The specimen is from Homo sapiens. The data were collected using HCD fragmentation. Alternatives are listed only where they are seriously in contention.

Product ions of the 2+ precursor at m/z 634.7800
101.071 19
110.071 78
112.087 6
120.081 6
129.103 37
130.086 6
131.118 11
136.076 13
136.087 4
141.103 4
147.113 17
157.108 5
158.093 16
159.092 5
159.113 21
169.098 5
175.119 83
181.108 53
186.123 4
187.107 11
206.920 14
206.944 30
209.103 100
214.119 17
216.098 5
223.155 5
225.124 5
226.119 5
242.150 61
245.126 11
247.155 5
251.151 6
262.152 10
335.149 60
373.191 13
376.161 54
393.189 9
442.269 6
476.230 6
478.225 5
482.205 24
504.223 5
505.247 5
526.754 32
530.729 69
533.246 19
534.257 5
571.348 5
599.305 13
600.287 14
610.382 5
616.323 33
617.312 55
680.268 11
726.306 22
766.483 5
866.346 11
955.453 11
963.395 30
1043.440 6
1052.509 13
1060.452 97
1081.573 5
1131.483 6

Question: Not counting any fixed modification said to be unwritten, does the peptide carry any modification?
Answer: Yes, record carbamidomethylation on C9.

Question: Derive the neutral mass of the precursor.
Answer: 1267.545 Da, calculated as (m/z − 1.00728) × 2.

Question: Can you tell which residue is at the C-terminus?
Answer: Arginine (R)

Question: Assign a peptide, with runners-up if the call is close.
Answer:
- HAPPWTEDC[+57.0215]R	0.99

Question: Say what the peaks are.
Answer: y1 +R 175.12; y2 +C[+57.0215] 335.15; y5 +TED 680.27; y6 +W 866.35; y7 +P 963.40; y7++ 482.21; y8 +P 1060.45; y8++ 530.73; y9 +A 1131.48; b2 +HA 209.10; y1-H2O 157.11; y1-NH3 158.09; a2 181.11; internal AP-CO 141.10; internal AP 169.10; internal PPWTED 726.31; imm H 110.07; imm R-NH3 112.09; imm W 159.09